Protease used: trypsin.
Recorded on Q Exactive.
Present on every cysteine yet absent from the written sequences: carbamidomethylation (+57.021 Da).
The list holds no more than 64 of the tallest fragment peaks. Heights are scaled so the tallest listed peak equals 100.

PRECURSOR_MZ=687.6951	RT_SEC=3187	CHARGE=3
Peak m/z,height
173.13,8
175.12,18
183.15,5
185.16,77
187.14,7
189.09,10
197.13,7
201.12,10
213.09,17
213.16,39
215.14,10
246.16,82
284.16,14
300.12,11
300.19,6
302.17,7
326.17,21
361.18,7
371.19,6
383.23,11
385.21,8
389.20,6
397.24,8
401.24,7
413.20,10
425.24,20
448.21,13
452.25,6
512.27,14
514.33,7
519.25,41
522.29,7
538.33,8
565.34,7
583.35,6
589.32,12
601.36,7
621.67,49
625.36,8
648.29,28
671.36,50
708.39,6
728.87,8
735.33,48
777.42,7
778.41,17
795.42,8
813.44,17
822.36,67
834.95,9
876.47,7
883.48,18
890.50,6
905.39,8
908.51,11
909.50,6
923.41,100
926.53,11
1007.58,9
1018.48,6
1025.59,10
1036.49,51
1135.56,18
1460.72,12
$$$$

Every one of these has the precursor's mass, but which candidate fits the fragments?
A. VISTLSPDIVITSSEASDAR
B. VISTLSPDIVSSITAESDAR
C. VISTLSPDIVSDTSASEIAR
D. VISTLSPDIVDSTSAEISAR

It is A, VISTLSPDIVITSSEASDAR. The b and y ion matches total 19 for A, 16 for B, 13 for C and 13 for D.

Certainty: 0.99
Labelled peaks:
m/z 923.41: y9
m/z 246.16: y2
m/z 185.16: a2
m/z 822.36: y8
m/z 1036.49: y10
m/z 735.33: y7
m/z 519.25: y5
m/z 213.16: b2
m/z 648.29: y6
m/z 326.17: int(PDI)
m/z 425.24: int(PDIV)
m/z 1135.56: y11
m/z 175.12: y1
m/z 813.44: b8
m/z 213.09: int(PD)
m/z 284.16: int(IST-H2O)
m/z 448.21: y4
m/z 1460.72: y14
m/z 383.23: b4-H2O
m/z 300.12: int(SPD)
m/z 926.53: b9
m/z 908.51: b9-H2O
m/z 215.14: int(TL)
m/z 189.09: int(ST)
m/z 413.20: int(LSPD)
m/z 1025.59: b10
m/z 201.12: int(IS)
m/z 1007.58: b10-H2O
m/z 905.39: y9-H2O
m/z 795.42: b8-H2O
m/z 173.13: int(IS-CO)
m/z 538.33: int(PDIVI)
m/z 514.33: b5
m/z 361.18: y3
m/z 187.14: int(TL-CO)
m/z 401.24: b4
m/z 302.17: int(IST)
m/z 197.13: int(TL-H2O)
m/z 1018.48: y10-H2O
m/z 300.19: b3
m/z 389.20: int(STLS)